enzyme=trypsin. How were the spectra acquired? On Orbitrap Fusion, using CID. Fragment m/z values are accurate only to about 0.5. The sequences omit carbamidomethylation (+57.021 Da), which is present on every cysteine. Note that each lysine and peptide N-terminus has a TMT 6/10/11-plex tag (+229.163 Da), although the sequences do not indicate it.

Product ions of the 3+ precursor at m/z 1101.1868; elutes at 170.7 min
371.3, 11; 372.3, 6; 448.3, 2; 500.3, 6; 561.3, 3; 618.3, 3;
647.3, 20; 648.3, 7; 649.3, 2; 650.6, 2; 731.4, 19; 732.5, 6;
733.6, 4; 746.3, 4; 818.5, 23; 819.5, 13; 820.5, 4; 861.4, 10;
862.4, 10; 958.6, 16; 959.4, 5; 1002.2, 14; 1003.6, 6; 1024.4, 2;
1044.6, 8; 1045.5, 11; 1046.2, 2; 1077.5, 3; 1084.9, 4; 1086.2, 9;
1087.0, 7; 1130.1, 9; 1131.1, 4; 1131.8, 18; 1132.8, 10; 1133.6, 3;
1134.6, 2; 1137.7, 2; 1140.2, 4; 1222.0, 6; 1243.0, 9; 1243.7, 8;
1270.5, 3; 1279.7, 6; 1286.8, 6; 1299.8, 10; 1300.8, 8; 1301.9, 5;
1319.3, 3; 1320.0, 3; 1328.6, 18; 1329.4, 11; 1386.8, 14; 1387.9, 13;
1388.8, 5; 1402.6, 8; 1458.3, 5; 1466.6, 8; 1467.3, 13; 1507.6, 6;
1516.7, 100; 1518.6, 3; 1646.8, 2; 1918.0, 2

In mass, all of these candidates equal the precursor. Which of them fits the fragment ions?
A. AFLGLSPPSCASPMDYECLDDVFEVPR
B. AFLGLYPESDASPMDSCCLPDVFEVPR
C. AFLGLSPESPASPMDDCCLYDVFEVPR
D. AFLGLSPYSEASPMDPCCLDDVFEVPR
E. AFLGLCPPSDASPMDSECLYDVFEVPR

(C)

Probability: 99%
Peak assignments: 818.5 [b6] | 647.3 [y5] | 731.4 [b5] | 1328.6 [b22²⁺] | 1131.8 [b9] | 958.6 [y15²⁺] | 1386.8 [b12] | 1002.2 [y16²⁺] | 1387.9 [b12 iso1] | 819.5 [b6 iso1] | 371.3 [y3] | 1299.8 [b11] | 1132.8 [b9 iso1] | 861.4 [y7] | 1243.0 [y21²⁺] | 1086.2 [y18²⁺] | 1300.8 [b11 iso1] | 1044.6 [b8] | 648.3 [y5 iso1] | 500.3 [y4] | 1279.7 [y10-H2O] | 732.5 [b5 iso1] | 746.3 [y6] | 561.3 [b3] | 618.3 [b4] | 448.3 [b2] | 1137.7 [y9] | 1024.4 [y8]